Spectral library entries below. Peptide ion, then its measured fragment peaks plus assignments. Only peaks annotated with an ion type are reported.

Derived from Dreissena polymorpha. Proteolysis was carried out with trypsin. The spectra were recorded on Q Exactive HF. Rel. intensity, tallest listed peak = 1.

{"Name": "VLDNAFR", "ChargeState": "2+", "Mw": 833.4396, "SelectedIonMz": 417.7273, "MZ": [86.0969,72.0814,185.1648,622.2936,120.0810,507.2677,175.1191,213.1589,305.1600,735.3778,230.0769,301.1144,158.0928,605.2642,490.2462,112.0874,201.1233,393.2254,322.1858,87.0552,229.1178,328.1845], "y": [1.000,0.962,0.586,0.482,0.415,0.331,0.311,0.103,0.089,0.079,0.069,0.062,0.059,0.048,0.022,0.019,0.018,0.018,0.017,0.016,0.015,0.014], "assignment": ["L/I immonium","V immonium","a2","y5","F immonium","y4","y1","b2","y2-NH3","y6","DN internal","DNA internal","y1-NH3","y5-NH3","y4-NH3","R-NH3 immonium","LD-CO internal","y3","y2","N immonium","LD internal","b3"]}
ID confidence: very strong, 99%